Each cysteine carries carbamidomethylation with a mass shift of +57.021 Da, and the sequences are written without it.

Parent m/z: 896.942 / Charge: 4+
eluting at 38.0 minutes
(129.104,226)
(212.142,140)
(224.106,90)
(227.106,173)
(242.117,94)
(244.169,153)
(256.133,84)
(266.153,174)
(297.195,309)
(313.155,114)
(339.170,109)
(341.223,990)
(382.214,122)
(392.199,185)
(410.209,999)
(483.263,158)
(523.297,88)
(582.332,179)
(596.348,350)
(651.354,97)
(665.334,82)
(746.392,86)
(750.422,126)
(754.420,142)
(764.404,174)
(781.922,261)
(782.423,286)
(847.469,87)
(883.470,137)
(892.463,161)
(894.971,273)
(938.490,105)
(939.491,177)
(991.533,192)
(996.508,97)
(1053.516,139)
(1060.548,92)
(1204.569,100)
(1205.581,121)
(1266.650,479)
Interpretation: SGPPAPGTVQVSVNGMDDSPEPAKPSQAEGTPGTPPK (very likely, 90%)
Modifications: none
Calculated mass: 3583.7101 Da
Share of listed intensity explained: 90%
Bonds covered: 18 of 36
Protein: Pleckstrin homology domain-containing family O member 2 (PLEKHO2, Q8TD55)
Organism: Homo sapiens
Neutral mass: 3583.739 Da
Interpreted peaks: 129.104 (y1-H2O+); 224.106 (b3-H2O+); 227.106 (int PE); 242.117 (b3+); 244.169 (y2+); 256.133 (int PGT); 266.153 (int PPA); 297.195 (int PAK); 313.155 (int PSQ); 339.170 (b4+); 341.223 (y3+); 382.214 (a5+); 392.199 (b5-H2O+); 410.209 (b5+); 483.263 (int PGTVQ); 523.297 (int PEPAK); 582.332 (int PGTVQV); 596.348 (y6+); 665.334 (b8+); 746.392 (b9-H2O+); 754.420 (y8+); 764.404 (b9+); 781.922 (y16++); 782.423 (y16++ iso1); 883.470 (y9+); 892.463 (b10+); 894.971 (y18++); 938.490 (y19++); 991.533 (b11+); 1053.516 (y21++); 1060.548 (b12-H2O+); 1204.569 (y24++); 1266.650 (y13+)

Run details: This sample is of Homo sapiens origin. Fragmentation type: HCD.